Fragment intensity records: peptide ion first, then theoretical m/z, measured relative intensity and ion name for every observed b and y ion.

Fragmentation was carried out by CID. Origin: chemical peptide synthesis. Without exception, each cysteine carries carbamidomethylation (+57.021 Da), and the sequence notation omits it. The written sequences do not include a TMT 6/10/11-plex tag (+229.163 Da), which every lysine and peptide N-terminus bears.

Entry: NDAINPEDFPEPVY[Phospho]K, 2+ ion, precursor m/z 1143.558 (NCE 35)
344.213,200 (b1)
376.276,900 (y1)
459.240,2600 (b2)
530.277,1400 (b3)
619.305,800 (y2)
643.361,2200 (b4)
716.834,100 (y9^2)
718.374,300 (y3)
757.404,5000 (b5)
765.360,200 (y10^2)
815.427,5898 (y4)
822.381,100 (y11^2)
854.457,300 (b6)
914.442,400 (y13^2)
944.469,700 (y5)
971.956,300 (y14^2)
983.500,1400 (b7)
1041.522,3899 (y6)
1098.526,10000 (b8)
1188.590,6401 (y7)
1245.595,2800 (b9)
1303.617,900 (y8)
1342.648,200 (b10)
1432.660,1200 (y9)
1471.690,1899 (b11)
1529.713,2400 (y10)
1643.756,600 (y11)
1667.811,300 (b13)
1756.840,200 (y12)
1827.877,700 (y13)
1910.841,300 (b14)
1942.904,100 (y14)

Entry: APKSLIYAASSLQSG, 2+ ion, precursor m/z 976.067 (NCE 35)
301.207,200 (b1)
616.394,1500 (b7^2)
651.913,2800 (b8^2)
687.431,3999 (b9^2)
730.948,3301 (b10^2)
755.518,300 (b3)
774.464,2800 (b11^2)
831.006,1500 (b12^2)
842.550,200 (b4)
883.416,300 (y9)
895.035,10000 (b13^2)
938.551,3301 (b14^2)
955.634,500 (b5)
1068.718,1700 (b6)
1231.781,1000 (b7)
1302.819,1100 (b8)
1373.856,1100 (b9)
1460.888,400 (b10)
1547.920,200 (b11)
1650.926,400 (y14)
1661.004,200 (b12)

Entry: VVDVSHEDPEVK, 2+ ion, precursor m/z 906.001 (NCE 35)
329.239,300 (b1)
376.276,700 (y1)
428.307,300 (b2)
475.344,700 (y2)
543.334,2100 (b3)
604.387,100 (y3)
634.838,100 (y9^2)
642.402,700 (b4)
701.440,10000 (y4)
729.434,600 (b5)
741.885,300 (y11^2)
816.466,700 (y5)
866.493,500 (b6)
945.509,400 (y6)
995.536,700 (b7)
1082.568,500 (y7)
1110.563,7900 (b8)
1169.600,700 (y8)
1268.668,1200 (y9)
1336.658,400 (b10)
1383.695,300 (y10)
1435.727,500 (b11)
1482.764,200 (y11)

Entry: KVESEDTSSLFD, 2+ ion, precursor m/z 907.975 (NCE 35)
281.113,235 (y2)
394.197,118 (y3)
573.824,6943 (b6^2)
587.428,823 (b1)
624.348,1412 (b7^2)
667.864,3882 (b8^2)
669.309,235 (y6)
686.497,353 (b2)
711.380,10000 (b9^2)
767.922,9883 (b10^2)
815.539,1294 (b3)
841.456,9292 (b11^2)
1031.614,706 (b5)
1146.641,1530 (b6)
1247.688,588 (b7)
1334.720,471 (b8)
1421.752,353 (b9)
1534.836,353 (b10)

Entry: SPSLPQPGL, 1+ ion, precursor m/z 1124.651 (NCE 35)
317.202,300 (b1)
501.287,2000 (b3)
511.287,1200 (y5)
614.371,9102 (b4)
624.372,400 (y6)
711.424,400 (b5)
808.456,3401 (y8)
839.482,10000 (b6)
936.535,200 (b7)
993.557,1000 (b8)

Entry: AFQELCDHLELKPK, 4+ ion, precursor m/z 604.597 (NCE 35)
301.207,600 (b1)
376.276,900 (y1)
395.937,100 (y6^3)
415.797,2300 (y3^2)
441.624,4800 (y7^3)
448.276,1200 (b2)
472.339,7002 (y4^2)
473.328,10000 (y2)
479.966,600 (y8^3)
533.309,1700 (y9^3)
536.860,9399 (y5^2)
571.004,5698 (y10^3)
576.334,1700 (b3)
593.402,4900 (y6^2)
614.018,200 (y11^3)
615.792,3701 (b8^2)
648.354,4299 (b12^3)
656.704,100 (y12^3)
661.932,3701 (y7^2)
672.334,1600 (b9^2)
705.377,7598 (b4)
719.445,4500 (y8^2)
736.856,3999 (b10^2)
793.398,1200 (b11^2)
799.460,4800 (y9^2)
818.461,2900 (b5)
830.586,300 (y3)
856.003,900 (y10^2)
920.524,500 (y11^2)
943.670,300 (y4)
972.027,500 (b12^2)
978.492,1200 (b6)
1072.713,200 (y5)
1093.519,4399 (b7)
1230.578,100 (b8)

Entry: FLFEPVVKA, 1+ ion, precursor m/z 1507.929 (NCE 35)
447.313,400 (y2)
490.323,700 (b2)
546.381,900 (y3)
637.391,1400 (b3)
742.502,6602 (y5)
766.434,5098 (b4)
863.486,1100 (b5)
871.545,1100 (y6)
962.555,3201 (b6)
1018.613,1100 (y7)
1061.623,3999 (b7)
1131.698,1600 (y8)
1418.881,10000 (b8)